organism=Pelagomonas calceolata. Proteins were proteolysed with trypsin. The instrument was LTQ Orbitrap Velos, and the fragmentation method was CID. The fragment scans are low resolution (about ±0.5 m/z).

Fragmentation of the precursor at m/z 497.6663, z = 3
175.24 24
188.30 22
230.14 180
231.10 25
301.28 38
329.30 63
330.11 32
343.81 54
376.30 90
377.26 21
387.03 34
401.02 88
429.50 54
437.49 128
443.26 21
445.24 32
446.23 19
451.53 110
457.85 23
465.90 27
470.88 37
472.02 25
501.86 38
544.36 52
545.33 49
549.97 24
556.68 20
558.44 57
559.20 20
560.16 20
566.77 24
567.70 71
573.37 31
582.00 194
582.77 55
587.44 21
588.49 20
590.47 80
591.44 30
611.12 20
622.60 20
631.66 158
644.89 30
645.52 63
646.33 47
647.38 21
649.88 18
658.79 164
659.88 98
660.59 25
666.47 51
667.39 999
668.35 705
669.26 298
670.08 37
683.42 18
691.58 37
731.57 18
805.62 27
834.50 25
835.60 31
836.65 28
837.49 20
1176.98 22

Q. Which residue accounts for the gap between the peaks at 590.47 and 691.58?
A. The separation is 101.11, consistent with threonine (T) at residue mass 101.05.

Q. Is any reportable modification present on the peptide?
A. Yes, namely a TMT 6/10/11-plex tag on the N-terminus, a TMT 6/10/11-plex tag on K2 and a TMT 6/10/11-plex tag on K7.

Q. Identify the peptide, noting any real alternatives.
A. [TMT6plex]-VK[TMT6plex]NTTLK[TMT6plex] - 0.99

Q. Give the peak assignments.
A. 301.28 -> a1 | 329.30 -> b1 | 343.81 -> b2++ | 376.30 -> y1 | 377.26 -> y1 13C | 401.02 -> b3++ | 451.53 -> b4++ | 501.86 -> b5++ | 558.44 -> b6++ | 582.00 -> y6++ | 590.47 -> y3 | 591.44 -> y3 13C | 691.58 -> y4 | 805.62 -> y5

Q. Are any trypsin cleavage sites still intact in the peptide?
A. 1, located after K2.

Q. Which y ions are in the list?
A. y1, y3, y4, y5 and y6.